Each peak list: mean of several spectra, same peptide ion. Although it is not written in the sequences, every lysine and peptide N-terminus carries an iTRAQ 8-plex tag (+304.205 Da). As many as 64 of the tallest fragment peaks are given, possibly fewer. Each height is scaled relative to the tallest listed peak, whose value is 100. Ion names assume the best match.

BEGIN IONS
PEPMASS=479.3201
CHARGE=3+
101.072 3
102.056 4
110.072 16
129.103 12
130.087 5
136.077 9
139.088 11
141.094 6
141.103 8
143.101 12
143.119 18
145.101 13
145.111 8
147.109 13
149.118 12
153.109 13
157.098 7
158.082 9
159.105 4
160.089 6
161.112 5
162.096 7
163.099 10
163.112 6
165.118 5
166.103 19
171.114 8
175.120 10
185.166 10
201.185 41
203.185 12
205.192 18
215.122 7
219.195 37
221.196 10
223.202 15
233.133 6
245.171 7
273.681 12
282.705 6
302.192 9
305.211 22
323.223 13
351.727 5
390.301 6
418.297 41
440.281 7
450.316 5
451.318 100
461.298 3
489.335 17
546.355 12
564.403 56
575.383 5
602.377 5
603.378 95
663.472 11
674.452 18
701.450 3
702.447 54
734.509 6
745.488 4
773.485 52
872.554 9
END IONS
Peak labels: y1 451.318, y2 564.403, y2^2 282.705, y3 663.472, y4 734.509, b1 418.297, b2 489.335, b3 546.355, b4 603.378, b5 702.447, b6 773.485, b7 872.554, a1 390.301, a4 575.383, a5 674.452, a6 745.488, GV-CO internal 129.103, VA-CO internal 143.119, GV internal 157.098, VA internal 171.114, intact tag 305.211
First choice: LAGGVAVIK
Estimated confidence: almost certain, 99%
Chemical formula: C52[13C]14H118N16[15N]2O16
Calculated mass: 1434.9384 Da
Share of listed intensity explained: 56%
Backbone bonds with an ion: 8 of 8
Stretches of unproven order: none

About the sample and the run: Organism(s): Escherichia coli. The peptide ions were fragmented by HCD.